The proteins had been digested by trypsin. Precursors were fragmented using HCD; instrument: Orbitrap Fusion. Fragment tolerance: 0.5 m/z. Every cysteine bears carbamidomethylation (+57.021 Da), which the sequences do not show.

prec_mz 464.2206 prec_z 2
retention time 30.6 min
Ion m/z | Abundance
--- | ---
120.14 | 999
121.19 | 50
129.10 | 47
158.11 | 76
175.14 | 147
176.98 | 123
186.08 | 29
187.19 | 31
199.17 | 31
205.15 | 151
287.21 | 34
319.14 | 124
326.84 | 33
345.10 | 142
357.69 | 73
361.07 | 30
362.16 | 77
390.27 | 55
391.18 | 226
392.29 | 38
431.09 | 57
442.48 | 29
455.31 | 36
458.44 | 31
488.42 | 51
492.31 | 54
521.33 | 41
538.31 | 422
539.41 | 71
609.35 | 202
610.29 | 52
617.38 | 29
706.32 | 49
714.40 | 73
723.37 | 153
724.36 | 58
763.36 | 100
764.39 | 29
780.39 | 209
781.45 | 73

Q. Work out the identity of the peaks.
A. y4 (538.31); y3 (391.18); y7 (780.39); y5 (609.35); y6 (723.37); b2 (205.15); y1 (175.14); b3 (319.14); a2 (176.98); y7-NH3 (763.36); y1-NH3 (158.11); y7 13C (781.45); y4 13C (539.41); y6 13C (724.36); b4 (390.27); y5 13C (610.29); y6-NH3 (706.32); y4-NH3 (521.33); y3 13C (392.29); precursor-H2O++ (455.31); y2-NH3 (287.21); b2-H2O (187.19); y7-NH3 13C (764.39)

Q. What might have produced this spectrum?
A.
1. FGNAFSER [secure]

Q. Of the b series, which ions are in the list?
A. b2, b3 and b4.

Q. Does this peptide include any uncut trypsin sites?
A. No missed sites.